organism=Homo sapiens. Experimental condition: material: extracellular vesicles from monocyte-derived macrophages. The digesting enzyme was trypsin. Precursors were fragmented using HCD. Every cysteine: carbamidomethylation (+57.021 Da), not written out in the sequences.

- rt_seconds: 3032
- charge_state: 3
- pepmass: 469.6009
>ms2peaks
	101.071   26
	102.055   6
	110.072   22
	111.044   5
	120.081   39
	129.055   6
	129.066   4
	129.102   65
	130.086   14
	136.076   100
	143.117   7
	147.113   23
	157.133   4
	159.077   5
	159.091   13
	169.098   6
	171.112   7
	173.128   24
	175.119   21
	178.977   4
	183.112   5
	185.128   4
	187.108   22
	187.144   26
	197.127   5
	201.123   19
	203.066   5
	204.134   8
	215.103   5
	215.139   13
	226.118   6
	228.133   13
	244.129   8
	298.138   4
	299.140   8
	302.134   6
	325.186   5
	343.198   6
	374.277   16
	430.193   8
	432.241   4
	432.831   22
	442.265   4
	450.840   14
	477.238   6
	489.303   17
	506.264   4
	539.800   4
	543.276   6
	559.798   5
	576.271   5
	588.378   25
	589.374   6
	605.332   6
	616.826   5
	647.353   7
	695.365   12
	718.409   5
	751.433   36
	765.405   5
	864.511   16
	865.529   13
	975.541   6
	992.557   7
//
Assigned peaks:
* 147.113 = y1 +K
* 374.277 = y3 +KV
* 489.303 = y4 +D
* 588.378 = y5 +V
* 751.433 = y6 +Y
* 864.511 = y7 +I
* 647.353 = y11 2+
* 201.123 = b2 +LS
* 543.276 = b5 +DVQ
* 129.102 = y1-H2O
* 130.086 = y1-NH3
* 975.541 = y8-NH3
* 183.112 = b2-H2O
* 298.138 = b3-H2O
* 173.128 = a2
* 302.134 = internal SDV
* 343.198 = internal VDK
* 430.193 = internal SDVQ
* 442.265 = internal VDKV
* 101.071 = Imm-Q
* 136.076 = Imm-Y
ID: LSDVQIYVDKVK - 99%
Modifications: none
Molecular formula: C64H107N15O20
Mass error: -0.6 ppm
Explained intensity: 52%
Backbone bonds with an ion: 8 of 11
Taxon: Homo sapiens
Residues the ladder does not order: D3-Q5, K10-V11